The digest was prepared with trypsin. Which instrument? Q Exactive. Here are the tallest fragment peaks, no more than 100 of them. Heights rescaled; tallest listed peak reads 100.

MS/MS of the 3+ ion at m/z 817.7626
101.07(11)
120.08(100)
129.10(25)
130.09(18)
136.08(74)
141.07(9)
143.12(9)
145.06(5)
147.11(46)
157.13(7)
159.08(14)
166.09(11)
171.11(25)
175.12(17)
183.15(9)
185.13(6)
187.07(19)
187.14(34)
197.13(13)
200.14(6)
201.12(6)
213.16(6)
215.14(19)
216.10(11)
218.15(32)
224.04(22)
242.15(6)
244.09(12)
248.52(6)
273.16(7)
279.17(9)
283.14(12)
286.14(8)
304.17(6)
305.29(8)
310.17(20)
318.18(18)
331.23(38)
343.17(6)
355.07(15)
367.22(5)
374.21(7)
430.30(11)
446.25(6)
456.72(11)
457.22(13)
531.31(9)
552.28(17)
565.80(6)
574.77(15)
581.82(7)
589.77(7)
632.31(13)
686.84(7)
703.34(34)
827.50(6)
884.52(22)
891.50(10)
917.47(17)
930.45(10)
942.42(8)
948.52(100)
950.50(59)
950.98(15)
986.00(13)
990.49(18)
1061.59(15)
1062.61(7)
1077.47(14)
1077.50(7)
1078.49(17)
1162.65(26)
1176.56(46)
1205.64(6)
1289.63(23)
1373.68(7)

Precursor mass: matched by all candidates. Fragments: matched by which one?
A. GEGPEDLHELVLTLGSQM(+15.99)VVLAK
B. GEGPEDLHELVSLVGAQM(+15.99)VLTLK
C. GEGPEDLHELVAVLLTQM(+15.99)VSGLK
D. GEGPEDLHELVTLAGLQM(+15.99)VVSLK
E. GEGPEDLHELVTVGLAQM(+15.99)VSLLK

Answer: A
For the b and y ions, the match counts are 16 for A, 6 for B, 5 for C, 7 for D and 6 for E.

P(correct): 0.99
Peak identities: 147.11 is y1, 218.15 is y2, 331.23 is y3, 430.30 is y4, 891.50 is y8, 446.25 is y8^2, 948.52 is y9, 1061.59 is y10, 531.31 is y10^2, 1162.65 is y11, 581.82 is y11^2, 187.07 is b2, 244.09 is b3, 1077.47 is b10, 1176.56 is b11, 1289.63 is b12, 129.10 is y1-18, 130.09 is y1-17, 200.14 is y2-18, 201.12 is y2-17, 827.50 is y8-64, 884.52 is y9-64, 686.84 is b13-18^2, 159.08 is a2, 216.10 is a3, 101.07 is Imm-Q